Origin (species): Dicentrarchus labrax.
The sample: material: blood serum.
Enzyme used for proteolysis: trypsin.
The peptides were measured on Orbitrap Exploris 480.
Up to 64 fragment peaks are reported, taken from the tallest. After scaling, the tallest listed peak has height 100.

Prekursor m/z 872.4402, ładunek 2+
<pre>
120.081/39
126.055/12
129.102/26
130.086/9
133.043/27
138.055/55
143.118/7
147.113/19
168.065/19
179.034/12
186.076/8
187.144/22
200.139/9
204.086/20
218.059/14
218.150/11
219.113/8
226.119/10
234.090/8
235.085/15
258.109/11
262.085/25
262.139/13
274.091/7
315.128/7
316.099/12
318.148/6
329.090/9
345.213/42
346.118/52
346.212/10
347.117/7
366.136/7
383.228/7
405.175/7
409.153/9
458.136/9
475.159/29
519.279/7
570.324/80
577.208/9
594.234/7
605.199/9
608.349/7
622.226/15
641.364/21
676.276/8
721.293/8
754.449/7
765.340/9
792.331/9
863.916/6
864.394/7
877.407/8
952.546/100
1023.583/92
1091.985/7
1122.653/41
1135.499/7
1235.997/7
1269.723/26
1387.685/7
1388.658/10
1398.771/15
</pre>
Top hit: C[+57.0215]GQEFVAPTLAPQPTK (prob. 99%)
Modified residues: carbamidomethylation on C1; Elemental formula: C77H122N20O24S; Mass error: -0.2 ppm; Bond coverage: 11 of 15; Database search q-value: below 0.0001; From protein: Prothrombin (f2, A0A8C4GZK5); Location: 191-206; Precursor neutral mass: 1742.866 Da; Order not shown by the fragments: C1-G2, P8-T9, P12-Q13, P14-T15
Fragment assignments: 952.546 (y9+), 1023.583 (y10+), 570.324 (y5+), 346.118 (b3+), 345.213 (y3+), 1122.653 (y11+), 120.081 (immonium F), 475.159 (b4+), 133.043 (a1+), 1269.723 (y12+), 129.102 (y1-H2O+), 641.364 (y6+), 147.113 (y1+), 1398.771 (y13+), 622.226 (b5+), 218.059 (b2+), 258.109 (internal-QE), 226.119 (internal-PQ), 605.199 (b5-NH3+), 329.090 (b3-NH3+), 130.086 (y1-NH3+), 458.136 (b4-NH3+), 792.331 (b7+), 721.293 (b6+), 405.175 (internal-QEF), 383.228 (internal-APTL), 594.234 (a5+), 754.449 (y7+), 315.128 (internal-GQE), 863.916 (prec-NH3++)